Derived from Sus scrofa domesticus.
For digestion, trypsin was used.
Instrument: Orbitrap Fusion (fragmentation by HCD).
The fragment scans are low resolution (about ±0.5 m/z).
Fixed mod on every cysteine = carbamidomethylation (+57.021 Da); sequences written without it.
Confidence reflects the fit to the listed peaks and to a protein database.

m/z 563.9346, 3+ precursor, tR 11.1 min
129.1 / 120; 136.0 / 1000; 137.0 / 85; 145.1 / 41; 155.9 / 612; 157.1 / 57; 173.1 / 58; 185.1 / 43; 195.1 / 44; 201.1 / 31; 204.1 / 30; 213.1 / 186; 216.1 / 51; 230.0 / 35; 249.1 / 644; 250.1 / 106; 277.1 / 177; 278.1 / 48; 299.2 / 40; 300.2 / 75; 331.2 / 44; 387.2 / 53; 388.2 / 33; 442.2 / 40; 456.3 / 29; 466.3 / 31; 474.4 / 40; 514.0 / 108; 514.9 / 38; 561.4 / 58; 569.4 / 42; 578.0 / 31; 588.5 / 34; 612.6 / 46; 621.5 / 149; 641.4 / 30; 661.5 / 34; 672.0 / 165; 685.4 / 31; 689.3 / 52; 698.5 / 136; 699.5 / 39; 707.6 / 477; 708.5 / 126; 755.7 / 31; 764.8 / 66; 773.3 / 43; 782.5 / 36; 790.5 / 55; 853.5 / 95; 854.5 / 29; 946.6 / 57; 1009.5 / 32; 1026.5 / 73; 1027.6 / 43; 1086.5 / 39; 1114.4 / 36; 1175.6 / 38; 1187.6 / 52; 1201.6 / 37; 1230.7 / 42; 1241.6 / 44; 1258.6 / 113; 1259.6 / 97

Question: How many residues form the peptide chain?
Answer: Residues: 16.

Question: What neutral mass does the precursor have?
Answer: First m/z − 1.00728, then × 3: 1688.782 Da.

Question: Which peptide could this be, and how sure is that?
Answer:
- YLATSQPRPDSSSSGH (almost certain)

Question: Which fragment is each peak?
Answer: y(1) 155.9, y(2) 213.1, y(3) 300.2, y(5) 474.4, y(6) 561.4, y(8) 773.3, y(10) 1026.5, y(10)(2+) 514.0, y(11)(2+) 578.0, y(12) 1241.6, y(12)(2+) 621.5, y(13)(2+) 672.0, y(14)(2+) 707.6, b(2) 277.1, y(2)-H2O 195.1, y(14)-H2O(2+) 698.5, a(2) 249.1, immonium Y 136.0, y(10) iso1 1027.6

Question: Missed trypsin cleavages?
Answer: It has none.